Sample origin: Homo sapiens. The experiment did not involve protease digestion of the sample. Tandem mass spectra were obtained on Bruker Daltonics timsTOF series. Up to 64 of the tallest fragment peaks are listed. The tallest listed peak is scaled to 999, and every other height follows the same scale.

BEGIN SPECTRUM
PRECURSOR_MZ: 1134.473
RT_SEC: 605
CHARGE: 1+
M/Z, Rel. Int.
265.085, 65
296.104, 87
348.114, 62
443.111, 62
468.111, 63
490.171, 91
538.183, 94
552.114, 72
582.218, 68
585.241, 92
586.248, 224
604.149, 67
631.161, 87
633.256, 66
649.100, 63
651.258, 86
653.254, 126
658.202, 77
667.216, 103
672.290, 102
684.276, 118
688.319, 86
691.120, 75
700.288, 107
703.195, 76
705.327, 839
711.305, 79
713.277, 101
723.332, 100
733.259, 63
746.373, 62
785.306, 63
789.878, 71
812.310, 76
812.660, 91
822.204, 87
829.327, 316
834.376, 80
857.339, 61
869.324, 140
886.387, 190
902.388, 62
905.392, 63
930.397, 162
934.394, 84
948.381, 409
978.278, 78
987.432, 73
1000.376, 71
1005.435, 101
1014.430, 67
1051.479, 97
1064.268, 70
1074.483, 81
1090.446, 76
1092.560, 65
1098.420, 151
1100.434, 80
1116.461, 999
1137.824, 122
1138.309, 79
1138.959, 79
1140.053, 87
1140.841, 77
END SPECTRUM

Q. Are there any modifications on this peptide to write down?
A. Modifications to report: none.

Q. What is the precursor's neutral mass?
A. 1133.466 Da, i.e. (m/z − 1.00728) × 1.

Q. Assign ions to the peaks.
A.
y5+: 705.33
y7+ +ND: 934.39
y8+ +A: 1005.44
b5+: 586.25
b6+ +N: 700.29
b7+ +E: 829.33
b8+ +T: 930.40
y5-NH3+: 688.32
y8-H2O+: 987.43
b7-NH3+: 812.31
a8+: 902.39
prec-H2O+: 1116.46

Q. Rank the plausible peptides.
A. EANDRNETW
Match confidence: almost certain, 99%
Runners-up: none in contention

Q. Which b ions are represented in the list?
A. b5, b6, b7 and b8.

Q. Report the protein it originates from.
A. DNA dC->dU-editing enzyme APOBEC-3C (APOBEC3C, Q9NRW3), residues 26 to 34.